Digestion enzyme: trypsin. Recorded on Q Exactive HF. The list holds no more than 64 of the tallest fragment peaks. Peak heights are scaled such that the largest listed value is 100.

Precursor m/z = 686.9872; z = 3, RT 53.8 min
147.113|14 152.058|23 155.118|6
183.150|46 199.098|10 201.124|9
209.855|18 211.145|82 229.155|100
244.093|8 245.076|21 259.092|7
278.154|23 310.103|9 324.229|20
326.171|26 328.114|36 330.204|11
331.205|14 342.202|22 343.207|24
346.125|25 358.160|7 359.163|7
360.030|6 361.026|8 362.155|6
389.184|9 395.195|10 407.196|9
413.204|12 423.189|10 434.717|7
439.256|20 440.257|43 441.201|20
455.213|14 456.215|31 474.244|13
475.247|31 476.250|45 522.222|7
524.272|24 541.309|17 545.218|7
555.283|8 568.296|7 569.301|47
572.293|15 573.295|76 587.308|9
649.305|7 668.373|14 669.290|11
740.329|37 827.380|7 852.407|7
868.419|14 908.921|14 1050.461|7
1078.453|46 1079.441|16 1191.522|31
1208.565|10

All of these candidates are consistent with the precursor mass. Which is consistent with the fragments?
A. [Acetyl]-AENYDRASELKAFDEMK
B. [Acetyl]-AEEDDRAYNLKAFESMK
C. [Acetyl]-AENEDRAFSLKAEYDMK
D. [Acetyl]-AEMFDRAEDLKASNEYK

(A)

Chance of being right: 99%
Fragment assignments:
| m/z | ion |
|---|---|
| 147.113 | y1+ |
| 278.154 | y2+ |
| 362.155 | y6-NH3++ |
| 389.184 | y3-H2O+ |
| 407.196 | y3+ |
| 434.717 | y7++ |
| 522.222 | y4+ |
| 649.305 | y16+++ |
| 669.290 | y5+ |
| 740.329 | y6+ |
| 868.419 | y7+ |
| 908.921 | y15++ |
| 1078.453 | b9+ |
| 1191.522 | b10+ |